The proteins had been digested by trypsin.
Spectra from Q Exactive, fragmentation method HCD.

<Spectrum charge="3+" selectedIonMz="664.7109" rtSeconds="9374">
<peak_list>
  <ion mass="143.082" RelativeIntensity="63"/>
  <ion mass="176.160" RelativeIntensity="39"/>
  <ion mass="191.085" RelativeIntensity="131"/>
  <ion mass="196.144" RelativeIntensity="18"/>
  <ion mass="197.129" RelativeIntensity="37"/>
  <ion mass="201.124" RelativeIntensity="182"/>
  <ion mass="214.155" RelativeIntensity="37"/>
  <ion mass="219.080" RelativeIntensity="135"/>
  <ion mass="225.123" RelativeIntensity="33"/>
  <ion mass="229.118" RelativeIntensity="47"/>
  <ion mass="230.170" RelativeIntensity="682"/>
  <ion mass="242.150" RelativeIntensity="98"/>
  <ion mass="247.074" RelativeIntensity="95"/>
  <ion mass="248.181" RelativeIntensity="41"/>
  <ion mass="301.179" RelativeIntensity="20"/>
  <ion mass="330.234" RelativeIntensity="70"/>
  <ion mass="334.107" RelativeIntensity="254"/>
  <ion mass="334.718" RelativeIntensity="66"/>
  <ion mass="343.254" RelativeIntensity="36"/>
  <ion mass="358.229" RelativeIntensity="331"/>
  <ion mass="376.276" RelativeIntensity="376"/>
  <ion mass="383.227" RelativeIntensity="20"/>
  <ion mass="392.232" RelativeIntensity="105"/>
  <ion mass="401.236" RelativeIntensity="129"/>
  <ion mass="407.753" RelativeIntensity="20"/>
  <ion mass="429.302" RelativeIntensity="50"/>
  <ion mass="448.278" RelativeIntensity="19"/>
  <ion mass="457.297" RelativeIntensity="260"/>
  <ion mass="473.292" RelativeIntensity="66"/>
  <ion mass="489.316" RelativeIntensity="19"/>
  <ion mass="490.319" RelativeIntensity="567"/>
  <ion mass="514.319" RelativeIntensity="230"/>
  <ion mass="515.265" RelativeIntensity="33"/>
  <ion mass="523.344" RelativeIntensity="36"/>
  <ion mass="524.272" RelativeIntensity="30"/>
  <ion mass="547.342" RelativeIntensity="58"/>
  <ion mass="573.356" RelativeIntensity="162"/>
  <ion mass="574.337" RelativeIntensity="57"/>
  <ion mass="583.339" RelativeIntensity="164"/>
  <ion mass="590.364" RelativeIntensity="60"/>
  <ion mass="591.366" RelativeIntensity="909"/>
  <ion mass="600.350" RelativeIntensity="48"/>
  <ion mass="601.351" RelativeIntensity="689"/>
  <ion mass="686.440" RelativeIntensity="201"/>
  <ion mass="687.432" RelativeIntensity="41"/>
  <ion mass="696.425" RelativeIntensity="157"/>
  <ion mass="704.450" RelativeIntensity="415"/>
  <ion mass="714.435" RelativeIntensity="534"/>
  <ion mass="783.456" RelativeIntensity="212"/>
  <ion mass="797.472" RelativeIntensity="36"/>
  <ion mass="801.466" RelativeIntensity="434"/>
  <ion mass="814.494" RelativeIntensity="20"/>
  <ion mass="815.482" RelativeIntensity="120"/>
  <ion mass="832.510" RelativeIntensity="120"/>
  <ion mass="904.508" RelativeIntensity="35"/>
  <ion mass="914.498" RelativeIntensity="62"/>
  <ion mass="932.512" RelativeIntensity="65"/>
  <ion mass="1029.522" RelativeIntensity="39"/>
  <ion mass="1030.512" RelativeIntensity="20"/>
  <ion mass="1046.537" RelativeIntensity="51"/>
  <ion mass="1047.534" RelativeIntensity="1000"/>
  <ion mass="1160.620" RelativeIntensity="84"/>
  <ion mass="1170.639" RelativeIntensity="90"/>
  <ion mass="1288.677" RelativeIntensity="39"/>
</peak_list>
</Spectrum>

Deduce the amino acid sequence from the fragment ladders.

Neutral mass 1991.111 Da (precursor m/z 664.7109, 3+).

y-ion ladder, read starting at the C-terminus, from H2O plus a proton (19.018):
y1 376.276: +357.258 = K(+229.16)
y2 490.319: +114.043 = N
y3 591.366: +101.047 = T
y4 704.450: +113.084 = L/I
y5 832.510: +128.060 = Q
From the final y ion to the whole peptide (MH+): 1159.61 = a stretch that the mass alone does not identify

Starting from a proton (1.007), the b series reads from the N-terminus:
b1 358.229: +357.222 = Q with the terminal +229.16
b2 457.297: +99.068 = V
b3 514.319: +57.022 = G
b4 601.351: +87.032 = S
b5 714.435: +113.084 = L/I
b6 801.466: +87.031 = S
b7 932.512: +131.046 = M
b8 1047.534: +115.022 = D
b9 1160.620: +113.086 = L/I
b10 1288.677: +128.057 = Q

Result: (+229.16)-QVGSISMDLQLTNK(+229.16), 1991.113 Da (calculated). Caveat: nothing in these steps tells L from I.

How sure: near certain, 99%
Peaks accounted for:
y1+: 376.28
y2+: 490.32
y3+: 591.37
y4+: 704.45
y5+: 832.51
b1+: 358.23
b2+: 457.30
b3+: 514.32
b4+: 601.35
b5+: 714.44
b6+: 801.47
b7+: 932.51
b8+: 1047.53
b9+: 1160.62
b10+: 1288.68
y3-H2O+: 573.36
y3-NH3+: 574.34
y4-H2O+: 686.44
y5-H2O+: 814.49
y5-NH3+: 815.48
y5-H2O++: 407.75
b4-H2O+: 583.34
b5-H2O+: 696.43
b6-H2O+: 783.46
b7-H2O+: 914.50
b8-H2O+: 1029.52
b8-NH3+: 1030.51
a1+: 330.23
a2+: 429.30
a7+: 904.51
int SM-CO: 191.09
int SI: 201.12
int LQ-CO: 214.16
int SM: 219.08
int DL: 229.12
int LQ: 242.15
int MD: 247.07
int SMD: 334.11
intact tag: 230.17